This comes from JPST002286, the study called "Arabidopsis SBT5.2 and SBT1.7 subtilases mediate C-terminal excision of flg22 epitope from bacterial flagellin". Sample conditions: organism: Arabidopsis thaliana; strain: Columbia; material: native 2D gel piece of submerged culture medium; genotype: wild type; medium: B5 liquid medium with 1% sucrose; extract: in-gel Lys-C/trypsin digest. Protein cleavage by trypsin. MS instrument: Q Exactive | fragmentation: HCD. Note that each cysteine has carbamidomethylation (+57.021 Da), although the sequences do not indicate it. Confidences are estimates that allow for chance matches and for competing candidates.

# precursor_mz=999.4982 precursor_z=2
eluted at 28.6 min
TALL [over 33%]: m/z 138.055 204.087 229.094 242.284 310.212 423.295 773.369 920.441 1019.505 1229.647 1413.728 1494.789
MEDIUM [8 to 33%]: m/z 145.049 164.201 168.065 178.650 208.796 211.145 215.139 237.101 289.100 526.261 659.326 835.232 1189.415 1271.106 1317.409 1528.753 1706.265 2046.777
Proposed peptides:
1. NGGLENPSPLVFNPSWNR - 0.90
Chemical formula: C89H132N26O27
Calculated monoisotopic mass: 1996.9755 Da
Precursor error: +3.2 ppm
Share of listed intensity explained: 38%
Cleavages seen: 7 of 17
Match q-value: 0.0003
Annotation: 229.09 [b3], 310.21 [int PLV], 659.33 [y5], 773.37 [y6], 920.44 [y7], 1019.51 [y8], 1229.65 [y10], 1413.73 [y12]